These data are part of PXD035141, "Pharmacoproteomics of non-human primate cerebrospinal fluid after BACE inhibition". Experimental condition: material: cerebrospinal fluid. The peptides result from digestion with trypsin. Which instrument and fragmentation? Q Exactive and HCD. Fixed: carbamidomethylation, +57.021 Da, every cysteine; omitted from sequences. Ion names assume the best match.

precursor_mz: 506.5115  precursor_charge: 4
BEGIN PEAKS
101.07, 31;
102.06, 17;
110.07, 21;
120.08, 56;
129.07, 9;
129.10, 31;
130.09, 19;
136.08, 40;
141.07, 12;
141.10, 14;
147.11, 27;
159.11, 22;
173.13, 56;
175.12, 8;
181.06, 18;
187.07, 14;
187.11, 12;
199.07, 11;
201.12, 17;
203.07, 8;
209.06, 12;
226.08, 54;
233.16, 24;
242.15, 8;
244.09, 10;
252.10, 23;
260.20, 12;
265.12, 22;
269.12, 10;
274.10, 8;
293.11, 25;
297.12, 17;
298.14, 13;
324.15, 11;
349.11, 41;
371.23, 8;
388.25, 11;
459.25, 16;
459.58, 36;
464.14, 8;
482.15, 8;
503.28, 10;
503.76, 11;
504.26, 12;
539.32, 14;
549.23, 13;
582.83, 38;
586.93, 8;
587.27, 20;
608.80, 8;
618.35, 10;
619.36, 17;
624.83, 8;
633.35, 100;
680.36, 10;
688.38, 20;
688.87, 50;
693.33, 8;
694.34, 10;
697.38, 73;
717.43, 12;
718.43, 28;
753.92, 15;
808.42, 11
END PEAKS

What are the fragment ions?
101.07  imm. Q
102.06  a1
110.07  imm. H
129.10  y1-18
130.09  y1-17
147.11  y1
173.13  internal-SL-28
187.07  internal-AD
201.12  internal-SL
203.07  internal-DS
226.08  b2-18
242.15  internal-LQ
244.09  b2
260.20  y2
274.10  internal-ADS
297.12  b3-18
371.23  y3-17
388.25  y3
503.28  y4
539.32  y9^2+
582.83  y10^2+
624.83  y11-17^2+
633.35  y11^2+
688.38  y12-18^2+
688.87  y12-17^2+
694.34  y6-17
697.38  y12^2+
753.92  y13^2+
808.42  y7

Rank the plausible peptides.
{"ENADSLQTSLRPHADQLK": 0.99}

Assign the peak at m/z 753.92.
That's y13^2+ at m/z 753.92, in other words the last 13 residues (LQTSLRPHADQLK), charge 2+.

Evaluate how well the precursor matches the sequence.
By calculation the m/z is 506.5105, which means an error of +1.9 ppm.

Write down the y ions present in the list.
y1, y2, y3, y4, y7, y9, y10, y11, y12 and y13.

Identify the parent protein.
Apolipoprotein A-IV (APOA4, F7FQN6), residues 170 to 187; the same sequence is also encoded elsewhere (other genes: 1).